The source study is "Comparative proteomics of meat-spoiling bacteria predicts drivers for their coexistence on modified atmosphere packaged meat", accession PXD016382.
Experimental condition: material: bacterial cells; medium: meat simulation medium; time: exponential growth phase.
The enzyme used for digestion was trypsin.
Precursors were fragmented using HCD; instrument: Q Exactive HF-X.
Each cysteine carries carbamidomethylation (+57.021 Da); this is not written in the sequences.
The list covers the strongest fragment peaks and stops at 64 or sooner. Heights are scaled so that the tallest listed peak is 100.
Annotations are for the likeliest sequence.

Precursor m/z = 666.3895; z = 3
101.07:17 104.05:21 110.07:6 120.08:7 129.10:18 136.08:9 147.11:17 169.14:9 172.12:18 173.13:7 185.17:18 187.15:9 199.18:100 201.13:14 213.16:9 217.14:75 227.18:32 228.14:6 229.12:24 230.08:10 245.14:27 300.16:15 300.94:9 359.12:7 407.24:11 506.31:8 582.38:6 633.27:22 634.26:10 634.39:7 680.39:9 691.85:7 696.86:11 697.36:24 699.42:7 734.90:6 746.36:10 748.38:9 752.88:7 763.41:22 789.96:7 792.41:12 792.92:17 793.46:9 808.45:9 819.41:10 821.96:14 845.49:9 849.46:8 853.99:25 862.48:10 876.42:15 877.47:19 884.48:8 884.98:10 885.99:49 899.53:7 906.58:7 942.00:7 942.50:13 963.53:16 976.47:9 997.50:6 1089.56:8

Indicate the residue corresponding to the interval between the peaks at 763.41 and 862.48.
That is a gap of 99.07, so it matches valine (V) (residue mass 99.07).

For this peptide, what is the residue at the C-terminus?
Lysine, K.

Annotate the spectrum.
147.11 → y1
407.24 → y3
506.31 → y4
763.41 → y6
862.48 → y7
963.53 → y8
821.96 → y14 2+
885.99 → y15 2+
227.18 → b2
582.38 → b5
129.10 → y1-H2O
699.42 → y6-CH4SO
899.53 → y8-CH4SO
789.96 → y14-CH4SO 2+
853.99 → y15-CH4SO 2+
877.47 → y15-NH3 2+
199.18 → a2
101.07 → imm. Q
104.05 → imm. M

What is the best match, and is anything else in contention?
LIQARPNIQTVEQVM[Oxidation]LK (0.99)

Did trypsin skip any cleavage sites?
No missed sites.

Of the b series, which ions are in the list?
b2 and b5.